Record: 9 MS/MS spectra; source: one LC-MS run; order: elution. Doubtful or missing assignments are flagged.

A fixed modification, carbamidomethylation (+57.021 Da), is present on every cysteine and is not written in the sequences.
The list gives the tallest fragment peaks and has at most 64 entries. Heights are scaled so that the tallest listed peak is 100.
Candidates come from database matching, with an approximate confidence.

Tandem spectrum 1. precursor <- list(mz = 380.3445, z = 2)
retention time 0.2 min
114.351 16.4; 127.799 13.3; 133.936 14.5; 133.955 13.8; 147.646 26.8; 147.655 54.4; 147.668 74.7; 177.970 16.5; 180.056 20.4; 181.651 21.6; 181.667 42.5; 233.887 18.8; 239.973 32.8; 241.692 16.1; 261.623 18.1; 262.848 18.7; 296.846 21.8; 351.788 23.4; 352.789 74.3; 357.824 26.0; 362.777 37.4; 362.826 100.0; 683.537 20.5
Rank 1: no peptide assigned

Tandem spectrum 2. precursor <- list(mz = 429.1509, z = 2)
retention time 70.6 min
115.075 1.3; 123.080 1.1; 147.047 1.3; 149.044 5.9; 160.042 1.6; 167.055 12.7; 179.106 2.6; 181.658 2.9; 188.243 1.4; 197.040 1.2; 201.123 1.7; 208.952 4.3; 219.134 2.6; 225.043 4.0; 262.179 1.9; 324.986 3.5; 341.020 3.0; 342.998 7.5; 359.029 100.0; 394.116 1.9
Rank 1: no confident match

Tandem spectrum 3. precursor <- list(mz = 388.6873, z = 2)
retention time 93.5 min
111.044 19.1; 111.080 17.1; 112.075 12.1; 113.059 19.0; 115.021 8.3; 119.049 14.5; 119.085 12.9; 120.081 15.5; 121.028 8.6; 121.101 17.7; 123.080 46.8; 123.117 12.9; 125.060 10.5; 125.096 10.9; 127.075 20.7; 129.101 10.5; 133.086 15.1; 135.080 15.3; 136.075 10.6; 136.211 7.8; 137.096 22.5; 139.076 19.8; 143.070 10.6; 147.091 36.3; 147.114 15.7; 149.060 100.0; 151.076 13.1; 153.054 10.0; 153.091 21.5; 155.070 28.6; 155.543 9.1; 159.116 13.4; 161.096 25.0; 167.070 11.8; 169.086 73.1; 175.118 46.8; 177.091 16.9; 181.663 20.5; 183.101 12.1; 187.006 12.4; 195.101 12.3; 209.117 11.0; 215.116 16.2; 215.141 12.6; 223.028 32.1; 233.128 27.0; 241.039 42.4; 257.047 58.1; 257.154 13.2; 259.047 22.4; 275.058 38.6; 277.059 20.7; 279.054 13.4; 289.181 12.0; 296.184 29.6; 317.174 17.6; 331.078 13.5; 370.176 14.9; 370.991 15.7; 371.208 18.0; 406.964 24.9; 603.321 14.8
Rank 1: no reliable match

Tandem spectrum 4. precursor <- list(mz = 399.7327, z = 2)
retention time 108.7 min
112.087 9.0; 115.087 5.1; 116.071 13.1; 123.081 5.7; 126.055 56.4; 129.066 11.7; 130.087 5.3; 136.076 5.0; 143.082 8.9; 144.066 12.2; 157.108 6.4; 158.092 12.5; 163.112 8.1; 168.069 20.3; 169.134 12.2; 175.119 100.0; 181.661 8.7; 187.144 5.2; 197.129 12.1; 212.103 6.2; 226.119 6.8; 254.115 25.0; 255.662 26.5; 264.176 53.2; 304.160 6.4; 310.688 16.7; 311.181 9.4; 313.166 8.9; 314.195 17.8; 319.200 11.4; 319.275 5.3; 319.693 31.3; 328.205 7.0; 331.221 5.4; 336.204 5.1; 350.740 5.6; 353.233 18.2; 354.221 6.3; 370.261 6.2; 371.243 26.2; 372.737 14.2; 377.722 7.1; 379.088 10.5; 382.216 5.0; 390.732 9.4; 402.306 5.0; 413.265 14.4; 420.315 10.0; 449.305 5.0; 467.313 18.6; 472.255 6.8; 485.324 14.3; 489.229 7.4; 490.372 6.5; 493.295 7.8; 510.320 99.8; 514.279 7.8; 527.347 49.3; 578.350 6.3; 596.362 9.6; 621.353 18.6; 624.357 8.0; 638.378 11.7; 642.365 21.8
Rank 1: RVAPAER (0.40)
Interpreted peaks:
* 112.087 = Imm-R-NH3
* 157.108 = y1-H2O
* 158.092 = y1-NH3
* 175.119 = y1
* 304.160 = y2
* 313.166 = y6-NH3²⁺
* 390.732 = prec-H2O²⁺
* 472.255 = y4
* 624.357 = b6
* 642.365 = y6

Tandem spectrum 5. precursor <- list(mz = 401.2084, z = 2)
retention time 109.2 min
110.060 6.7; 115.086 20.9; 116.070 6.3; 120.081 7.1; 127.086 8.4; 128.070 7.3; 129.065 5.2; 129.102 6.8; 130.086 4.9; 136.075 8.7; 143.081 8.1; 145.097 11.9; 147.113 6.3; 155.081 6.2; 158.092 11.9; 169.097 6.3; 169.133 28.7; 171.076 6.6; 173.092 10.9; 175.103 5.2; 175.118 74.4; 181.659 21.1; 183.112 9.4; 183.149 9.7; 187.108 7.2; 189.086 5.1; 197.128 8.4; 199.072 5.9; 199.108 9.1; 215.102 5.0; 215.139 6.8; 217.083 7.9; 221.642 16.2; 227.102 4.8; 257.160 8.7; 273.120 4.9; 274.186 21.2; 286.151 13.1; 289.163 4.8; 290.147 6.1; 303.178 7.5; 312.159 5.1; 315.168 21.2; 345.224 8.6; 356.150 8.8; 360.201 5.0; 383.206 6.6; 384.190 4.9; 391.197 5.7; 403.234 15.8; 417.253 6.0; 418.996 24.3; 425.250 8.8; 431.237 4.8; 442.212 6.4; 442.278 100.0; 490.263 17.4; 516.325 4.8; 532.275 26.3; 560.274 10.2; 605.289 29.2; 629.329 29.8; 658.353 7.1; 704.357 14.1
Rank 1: ATPEEVR (0.80)
Interpreted peaks:
* 145.097 = a2
* 155.081 = b2-H2O
* 158.092 = y1-NH3
* 173.092 = b2
* 175.118 = y1
* 257.160 = y2-NH3
* 274.186 = y2
* 315.168 = y5²⁺
* 356.150 = int. PEE
* 403.234 = y3
* 532.275 = y4
* 629.329 = y5

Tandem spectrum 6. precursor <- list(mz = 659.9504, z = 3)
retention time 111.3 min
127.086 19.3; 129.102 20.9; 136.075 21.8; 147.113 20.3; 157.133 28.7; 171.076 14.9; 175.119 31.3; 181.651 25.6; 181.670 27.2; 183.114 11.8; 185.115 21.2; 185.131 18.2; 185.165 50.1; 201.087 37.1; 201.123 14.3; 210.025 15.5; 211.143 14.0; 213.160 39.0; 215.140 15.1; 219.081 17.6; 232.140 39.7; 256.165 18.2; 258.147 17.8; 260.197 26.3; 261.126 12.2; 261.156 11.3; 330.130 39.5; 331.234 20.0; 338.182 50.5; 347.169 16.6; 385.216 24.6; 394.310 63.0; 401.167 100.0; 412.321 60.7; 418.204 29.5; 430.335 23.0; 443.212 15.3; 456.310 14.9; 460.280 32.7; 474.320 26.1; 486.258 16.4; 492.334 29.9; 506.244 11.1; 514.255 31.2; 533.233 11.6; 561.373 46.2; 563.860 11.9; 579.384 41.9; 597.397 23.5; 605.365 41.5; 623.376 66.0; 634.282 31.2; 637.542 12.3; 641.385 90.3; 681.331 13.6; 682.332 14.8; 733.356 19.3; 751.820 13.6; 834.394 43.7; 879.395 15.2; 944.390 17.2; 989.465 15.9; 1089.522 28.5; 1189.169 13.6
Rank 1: not identified

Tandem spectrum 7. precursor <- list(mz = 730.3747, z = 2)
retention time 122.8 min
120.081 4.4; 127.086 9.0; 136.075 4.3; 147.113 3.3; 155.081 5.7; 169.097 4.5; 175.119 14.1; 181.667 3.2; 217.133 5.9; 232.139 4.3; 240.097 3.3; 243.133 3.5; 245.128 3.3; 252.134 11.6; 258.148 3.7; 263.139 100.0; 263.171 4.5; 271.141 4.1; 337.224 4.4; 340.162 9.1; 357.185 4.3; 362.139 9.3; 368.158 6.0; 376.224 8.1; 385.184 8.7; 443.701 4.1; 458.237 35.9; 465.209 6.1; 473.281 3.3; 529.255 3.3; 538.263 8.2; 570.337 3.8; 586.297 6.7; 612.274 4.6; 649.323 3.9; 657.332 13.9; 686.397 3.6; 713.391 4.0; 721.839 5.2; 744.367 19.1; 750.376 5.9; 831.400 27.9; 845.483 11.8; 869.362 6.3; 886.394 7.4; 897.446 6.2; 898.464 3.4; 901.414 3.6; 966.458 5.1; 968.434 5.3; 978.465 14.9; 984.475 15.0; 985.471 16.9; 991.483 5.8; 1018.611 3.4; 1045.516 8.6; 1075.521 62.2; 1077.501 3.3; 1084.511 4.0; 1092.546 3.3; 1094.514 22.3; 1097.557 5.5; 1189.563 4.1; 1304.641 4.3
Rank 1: no reliable match

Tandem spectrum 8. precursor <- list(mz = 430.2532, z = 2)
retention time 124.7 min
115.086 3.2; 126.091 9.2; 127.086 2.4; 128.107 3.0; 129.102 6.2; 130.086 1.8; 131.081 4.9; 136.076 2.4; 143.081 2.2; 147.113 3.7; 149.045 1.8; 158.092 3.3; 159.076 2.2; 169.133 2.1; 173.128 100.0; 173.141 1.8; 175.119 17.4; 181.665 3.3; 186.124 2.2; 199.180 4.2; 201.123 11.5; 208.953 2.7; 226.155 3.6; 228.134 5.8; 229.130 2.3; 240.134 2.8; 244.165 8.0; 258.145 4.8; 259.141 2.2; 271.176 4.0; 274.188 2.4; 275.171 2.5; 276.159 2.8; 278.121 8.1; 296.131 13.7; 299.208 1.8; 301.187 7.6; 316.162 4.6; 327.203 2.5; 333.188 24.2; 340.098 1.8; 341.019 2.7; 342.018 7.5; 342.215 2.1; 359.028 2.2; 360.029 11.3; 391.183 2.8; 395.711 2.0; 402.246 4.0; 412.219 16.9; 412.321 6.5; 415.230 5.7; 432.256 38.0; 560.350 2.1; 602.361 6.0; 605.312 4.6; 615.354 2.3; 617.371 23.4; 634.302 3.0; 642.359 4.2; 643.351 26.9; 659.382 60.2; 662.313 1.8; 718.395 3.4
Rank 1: no peptide assigned

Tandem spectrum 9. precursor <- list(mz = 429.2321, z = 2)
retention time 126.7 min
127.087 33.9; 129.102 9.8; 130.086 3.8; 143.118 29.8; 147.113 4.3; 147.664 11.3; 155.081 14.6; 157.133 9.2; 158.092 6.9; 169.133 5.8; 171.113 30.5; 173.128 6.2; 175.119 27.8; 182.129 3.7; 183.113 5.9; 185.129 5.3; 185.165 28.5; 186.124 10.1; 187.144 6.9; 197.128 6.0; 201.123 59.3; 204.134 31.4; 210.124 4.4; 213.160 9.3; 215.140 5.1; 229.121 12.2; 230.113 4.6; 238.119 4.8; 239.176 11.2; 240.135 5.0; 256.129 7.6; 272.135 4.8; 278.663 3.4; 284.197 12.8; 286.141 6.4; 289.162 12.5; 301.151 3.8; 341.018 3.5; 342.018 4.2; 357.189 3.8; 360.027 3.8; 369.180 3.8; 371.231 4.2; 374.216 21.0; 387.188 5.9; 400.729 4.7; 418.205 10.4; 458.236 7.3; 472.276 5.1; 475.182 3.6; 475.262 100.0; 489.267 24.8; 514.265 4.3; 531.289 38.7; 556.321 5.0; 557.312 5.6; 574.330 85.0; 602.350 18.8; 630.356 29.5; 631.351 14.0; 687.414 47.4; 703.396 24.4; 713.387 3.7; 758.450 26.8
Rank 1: no reliable match

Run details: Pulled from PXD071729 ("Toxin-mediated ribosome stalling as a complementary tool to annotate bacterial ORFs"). The sample analysed here came from Mycobacterium tuberculosis H37Rv. The sample was digested using trypsin. Source instrument: Orbitrap Eclipse.